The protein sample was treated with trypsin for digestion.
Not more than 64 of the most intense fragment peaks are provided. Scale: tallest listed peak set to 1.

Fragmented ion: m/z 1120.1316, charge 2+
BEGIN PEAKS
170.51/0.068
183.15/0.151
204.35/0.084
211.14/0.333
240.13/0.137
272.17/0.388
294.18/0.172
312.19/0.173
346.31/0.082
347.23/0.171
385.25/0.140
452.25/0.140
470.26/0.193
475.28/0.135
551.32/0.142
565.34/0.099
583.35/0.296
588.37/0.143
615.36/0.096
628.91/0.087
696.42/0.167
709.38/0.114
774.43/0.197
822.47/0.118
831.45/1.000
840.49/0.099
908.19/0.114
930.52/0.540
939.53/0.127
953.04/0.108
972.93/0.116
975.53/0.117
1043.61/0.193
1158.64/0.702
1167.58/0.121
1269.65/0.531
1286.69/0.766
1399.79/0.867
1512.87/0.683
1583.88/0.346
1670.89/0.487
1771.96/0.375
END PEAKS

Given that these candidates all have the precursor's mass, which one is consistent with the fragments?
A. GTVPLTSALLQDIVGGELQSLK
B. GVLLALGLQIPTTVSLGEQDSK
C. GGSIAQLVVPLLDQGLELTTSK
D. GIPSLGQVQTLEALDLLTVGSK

GTVPLTSALLQDIVGGELQSLK, candidate A.

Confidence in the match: 99%
Ions assigned: 183.15 int(PL-CO); 211.14 int(PL); 240.13 b3-H2O; 294.18 int(PLT-H2O); 312.19 int(PLT); 347.23 y3; 470.26 int(LLQD); 475.28 y4; 551.32 b6-H2O; 588.37 y5; 709.38 b8-H2O; 774.43 y7; 822.47 b9-H2O; 831.45 y8; 840.49 b9; 930.52 y9; 1043.61 y10; 1158.64 y11; 1269.65 y12-NH3; 1286.69 y12; 1399.79 y13; 1512.87 y14; 1583.88 y15; 1771.96 y17